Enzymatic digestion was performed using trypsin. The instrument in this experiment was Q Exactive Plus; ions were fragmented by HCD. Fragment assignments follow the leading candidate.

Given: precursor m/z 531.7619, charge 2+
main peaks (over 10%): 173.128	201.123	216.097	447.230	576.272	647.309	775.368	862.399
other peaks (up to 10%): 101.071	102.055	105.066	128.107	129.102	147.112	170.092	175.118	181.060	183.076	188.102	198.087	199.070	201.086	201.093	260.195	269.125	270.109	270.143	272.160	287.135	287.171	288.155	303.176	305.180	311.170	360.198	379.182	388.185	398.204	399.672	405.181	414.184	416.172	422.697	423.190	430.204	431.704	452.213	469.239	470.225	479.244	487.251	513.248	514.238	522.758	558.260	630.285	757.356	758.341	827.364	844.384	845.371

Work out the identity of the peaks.
175.118 -> y1; 303.176 -> y2; 360.198 -> y3; 447.230 -> y4; 576.272 -> y5; 647.309 -> y6; 775.368 -> y7; 388.185 -> y7²⁺; 862.399 -> y8; 431.704 -> y8²⁺; 201.123 -> b2; 288.155 -> b3; 487.251 -> b5; 430.204 -> y4-NH3; 558.260 -> y5-H2O; 630.285 -> y6-NH3; 757.356 -> y7-H2O; 758.341 -> y7-NH3; 379.182 -> y7-H2O²⁺; 844.384 -> y8-H2O; 845.371 -> y8-NH3; 422.697 -> y8-H2O²⁺; 423.190 -> y8-NH3²⁺; 479.244 -> y9-H2O²⁺; 270.143 -> b3-H2O; 398.204 -> b4-H2O; 469.239 -> b5-H2O; 470.225 -> b5-NH3; 173.128 -> a2; 522.758 -> p-H2O²⁺; 183.076 -> internal AE-H2O; 188.102 -> internal SQ-CO; 198.087 -> internal SQ-H2O; 201.086 -> internal AE; 216.097 -> internal SQ; 269.125 -> internal SQA-H2O; 287.135 -> internal SQA; 101.071 -> immonium Q; 102.055 -> immonium E

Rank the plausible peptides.
SLSQAESGQR
Match confidence: 0.99

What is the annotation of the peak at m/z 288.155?
m/z 288.155 is identified as b3, representing the first 3 residues (SLS), charge 1+.

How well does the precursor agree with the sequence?
Calculated m/z 531.7624 implies an error of -0.8 ppm.